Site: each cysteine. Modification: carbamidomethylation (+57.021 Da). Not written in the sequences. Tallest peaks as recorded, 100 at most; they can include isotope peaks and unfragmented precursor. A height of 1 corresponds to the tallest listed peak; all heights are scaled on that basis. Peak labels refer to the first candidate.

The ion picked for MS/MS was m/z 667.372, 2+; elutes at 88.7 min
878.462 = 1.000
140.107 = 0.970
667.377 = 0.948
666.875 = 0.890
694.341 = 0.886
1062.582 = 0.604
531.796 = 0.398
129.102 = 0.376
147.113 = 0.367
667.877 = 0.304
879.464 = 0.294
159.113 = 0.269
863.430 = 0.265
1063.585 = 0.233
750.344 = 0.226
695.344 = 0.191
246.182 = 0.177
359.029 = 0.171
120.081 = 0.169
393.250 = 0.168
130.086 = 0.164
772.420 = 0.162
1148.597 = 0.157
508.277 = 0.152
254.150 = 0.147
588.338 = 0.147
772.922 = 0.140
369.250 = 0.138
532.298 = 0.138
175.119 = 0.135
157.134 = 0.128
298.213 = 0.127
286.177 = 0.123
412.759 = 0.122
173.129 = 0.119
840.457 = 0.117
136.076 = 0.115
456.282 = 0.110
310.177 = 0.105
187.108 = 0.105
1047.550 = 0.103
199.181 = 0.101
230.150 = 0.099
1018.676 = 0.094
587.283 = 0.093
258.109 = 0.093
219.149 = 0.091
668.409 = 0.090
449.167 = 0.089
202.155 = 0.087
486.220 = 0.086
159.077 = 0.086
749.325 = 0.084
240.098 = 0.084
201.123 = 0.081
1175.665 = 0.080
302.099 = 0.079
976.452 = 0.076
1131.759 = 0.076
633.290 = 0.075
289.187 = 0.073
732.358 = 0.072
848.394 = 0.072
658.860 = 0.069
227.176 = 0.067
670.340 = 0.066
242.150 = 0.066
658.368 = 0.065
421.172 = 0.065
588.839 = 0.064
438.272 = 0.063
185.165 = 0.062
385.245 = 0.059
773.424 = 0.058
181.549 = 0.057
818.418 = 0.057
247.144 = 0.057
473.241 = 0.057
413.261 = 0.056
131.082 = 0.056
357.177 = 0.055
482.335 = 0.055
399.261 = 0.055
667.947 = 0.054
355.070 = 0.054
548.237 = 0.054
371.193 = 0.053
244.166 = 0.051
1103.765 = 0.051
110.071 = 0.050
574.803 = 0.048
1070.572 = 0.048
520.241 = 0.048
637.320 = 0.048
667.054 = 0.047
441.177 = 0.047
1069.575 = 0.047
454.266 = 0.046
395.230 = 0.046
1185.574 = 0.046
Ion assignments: 120.08 imm(F); 129.10 y1-H2O; 130.09 y1-NH3; 131.08 a2; 147.11 y1; 159.08 b2; 173.13 int SI-CO; 201.12 int SI; 219.15 int FV-CO; 242.15 int K[Propionyl]G; 244.17 a3; 246.18 y2; 247.14 int FV; 254.15 b3-H2O; 298.21 int IK[Propionyl]; 302.10 int GED; 369.25 int K[Propionyl]K[Propionyl]; 371.19 int K[Propionyl]GE; 385.25 int SIK[Propionyl]; 393.25 y3; 438.27 b4-H2O; 449.17 int GEDF; 456.28 b4; 482.34 int IK[Propionyl]K[Propionyl]; 486.22 int K[Propionyl]GED; 508.28 y4; 531.80 y8^2; 532.30 y8^2 M+1; 588.34 y9^2; 588.84 y9^2 M+1; 637.32 y5; 658.37 precursor-H2O^2; 658.86 precursor-NH3^2; 667.38 precursor^2; 667.88 precursor^2 M+1; 694.34 y6; 695.34 y6 M+1; 878.46 y7; 879.46 y7 M+1; 1062.58 y8; 1063.59 y8 M+1; 1175.67 y9
Leading candidate: ASIK[Propionyl]K[Propionyl]GEDFVK (probable, 90%)
Theoretical neutral mass: 1332.7289 Da; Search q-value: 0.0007

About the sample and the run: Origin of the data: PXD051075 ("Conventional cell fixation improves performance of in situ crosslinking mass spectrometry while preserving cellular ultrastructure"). Organisms in this study: Escherichia coli and Homo sapiens. Recorded for this sample: strain: A549; material: cells; treatment: no fixation; dose: 1 mM labeling reagent; time: 30 min labeling; medium: Ham's F-12K with 10% FBS. The digestion used trypsin. Fragmentation was carried out by HCD, with Orbitrap Eclipse as the instrument.